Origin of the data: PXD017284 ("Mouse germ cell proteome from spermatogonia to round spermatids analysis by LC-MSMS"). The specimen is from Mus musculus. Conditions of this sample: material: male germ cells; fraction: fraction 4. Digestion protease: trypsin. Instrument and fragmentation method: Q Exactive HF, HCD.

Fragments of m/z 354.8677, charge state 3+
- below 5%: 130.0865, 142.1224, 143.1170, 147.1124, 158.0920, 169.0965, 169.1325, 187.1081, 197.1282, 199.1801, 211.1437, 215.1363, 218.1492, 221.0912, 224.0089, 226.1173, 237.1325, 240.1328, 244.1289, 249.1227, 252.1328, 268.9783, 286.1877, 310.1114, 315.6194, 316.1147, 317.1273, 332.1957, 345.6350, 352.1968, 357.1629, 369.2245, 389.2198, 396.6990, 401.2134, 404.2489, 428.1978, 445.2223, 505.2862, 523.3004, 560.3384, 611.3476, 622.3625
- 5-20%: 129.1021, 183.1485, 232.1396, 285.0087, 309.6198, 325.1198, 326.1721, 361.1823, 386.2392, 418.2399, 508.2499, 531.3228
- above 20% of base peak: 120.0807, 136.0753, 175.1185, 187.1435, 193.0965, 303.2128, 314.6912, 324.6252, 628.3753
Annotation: y1 +R 175.1185, y2 +K 303.2128, y3 +D 418.2399, y4 +I 531.3228, y5 +P 628.3753, y5^2+ 314.6912, b2 +GY 221.0912, y1-NH3 158.0920, y2-NH3 286.1877, y3-NH3 401.2134, y5-NH3 611.3476, a2 193.0965, int. IP-CO 183.1485, int. TI-CO 187.1435, int. TI-H2O 197.1282, int. IP 211.1437, int. TI 215.1363, int. DK 244.1289, int. PID 326.1721, Y immonium 136.0753
Peptide call: GYTIPIDKR
ID confidence: 50%
Next best: GYTIPLDKR (confidence 50%)
Mass alone cannot separate the I and L versions.
Measured neutral mass: 1061.581 Da